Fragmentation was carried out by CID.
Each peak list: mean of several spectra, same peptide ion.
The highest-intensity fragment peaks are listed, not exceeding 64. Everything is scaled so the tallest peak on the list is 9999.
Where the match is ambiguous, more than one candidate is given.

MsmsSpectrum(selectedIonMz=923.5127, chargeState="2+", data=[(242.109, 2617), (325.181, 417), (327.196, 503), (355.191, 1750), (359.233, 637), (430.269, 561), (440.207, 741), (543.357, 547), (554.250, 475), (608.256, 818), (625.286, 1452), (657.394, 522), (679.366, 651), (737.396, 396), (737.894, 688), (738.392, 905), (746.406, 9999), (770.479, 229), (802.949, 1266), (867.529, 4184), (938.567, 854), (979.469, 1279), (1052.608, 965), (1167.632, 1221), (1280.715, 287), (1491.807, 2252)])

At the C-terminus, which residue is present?
R (arginine).

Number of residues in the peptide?
The peptide is 17 residues long.

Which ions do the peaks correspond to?
  746.406 y14^2+
  867.529 y8
  242.109 b2
  1491.807 y14
  355.191 b3
  625.286 int. PNLDNA
  979.469 b9
  802.949 y15^2+
  1167.632 y11
  1052.608 y10
  738.392 y14-NH3^2+ isotope
  938.567 y9
  440.207 int. PNLD
  737.894 y14-NH3^2+
  679.366 b6
  359.233 y3
  430.269 y4
  543.357 y5
  657.394 y6
  327.196 a3
  554.250 int. PNLDN
  325.181 int. IPN
  737.396 y14-H2O^2+
  1280.715 y12
  770.479 y7

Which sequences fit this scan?
[+42.0106]-AQIPNLDNAPLNLAALR - high

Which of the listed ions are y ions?
y3, y4, y5, y6, y7, y8, y9, y10, y11, y12, y14 and y15.

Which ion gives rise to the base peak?
The ion y14^2+ gives the peak at m/z 746.406; it corresponds to the last 14 residues (PNLDNAPLNLAALR), charge 2+.

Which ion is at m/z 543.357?
m/z 543.357 is y5: the last 5 residues (LAALR), charge 1+.

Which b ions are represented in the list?
b2, b3, b6 and b9.